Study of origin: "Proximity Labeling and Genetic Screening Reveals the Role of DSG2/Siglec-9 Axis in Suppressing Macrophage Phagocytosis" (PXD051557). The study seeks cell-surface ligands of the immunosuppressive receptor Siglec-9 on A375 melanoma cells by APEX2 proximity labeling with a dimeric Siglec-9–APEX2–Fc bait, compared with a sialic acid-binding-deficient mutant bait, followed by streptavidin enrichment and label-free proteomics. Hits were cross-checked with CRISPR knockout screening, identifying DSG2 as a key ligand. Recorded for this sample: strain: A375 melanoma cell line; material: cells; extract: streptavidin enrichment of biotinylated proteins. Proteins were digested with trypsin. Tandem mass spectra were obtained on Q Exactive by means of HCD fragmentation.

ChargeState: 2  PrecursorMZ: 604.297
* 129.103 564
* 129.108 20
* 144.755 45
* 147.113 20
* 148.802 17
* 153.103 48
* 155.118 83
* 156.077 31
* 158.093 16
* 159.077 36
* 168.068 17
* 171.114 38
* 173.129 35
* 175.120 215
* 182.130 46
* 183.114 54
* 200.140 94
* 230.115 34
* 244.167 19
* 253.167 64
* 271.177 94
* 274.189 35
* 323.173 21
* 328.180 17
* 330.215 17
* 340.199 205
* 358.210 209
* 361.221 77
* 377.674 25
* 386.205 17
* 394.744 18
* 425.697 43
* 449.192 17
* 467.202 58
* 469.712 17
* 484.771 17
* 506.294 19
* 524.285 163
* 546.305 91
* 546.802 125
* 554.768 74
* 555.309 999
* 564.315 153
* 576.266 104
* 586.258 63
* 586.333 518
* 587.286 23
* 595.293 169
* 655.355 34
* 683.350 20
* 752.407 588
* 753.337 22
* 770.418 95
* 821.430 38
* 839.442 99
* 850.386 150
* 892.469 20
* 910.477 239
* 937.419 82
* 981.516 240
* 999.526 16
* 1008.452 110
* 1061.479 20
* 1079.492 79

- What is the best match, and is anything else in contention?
  KAASPS(ph)PQSVR [confident]

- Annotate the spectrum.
  precursor-H3PO4²⁺ (555.309), y(7)-H3PO4 (752.407), y(5) (586.333), y(10)-H3PO4 (981.516), y(9)-H3PO4 (910.477), y(1) (175.120), b(4) (358.210), b(4)-H2O (340.199), precursor-H2O²⁺ (595.293), b(6)-H3PO4 (524.285), y(7) (850.386), y(9) (1008.452), y(8)-H3PO4 (839.442), b(3) (271.177), b(2) (200.140), y(8) (937.419), y(10) (1079.492), y(3) (361.221), b(3)-H2O (253.167), b(2)-NH3 (183.114), b(2)-H2O (182.130), y(7)²⁺ (425.697), internal-AS (159.077), y(2) (274.189), y(6)-H3PO4 (655.355), internal-AAS (230.115), y(6) (753.337), y(10)-H2O (1061.479), a(4) (330.215), y(6)-H3PO4²⁺ (328.180), y(1)-NH3 (158.093)

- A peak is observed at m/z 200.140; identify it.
  The peak at m/z 200.140 comes from b(2), that is, the first 2 residues (KA), charge 1+.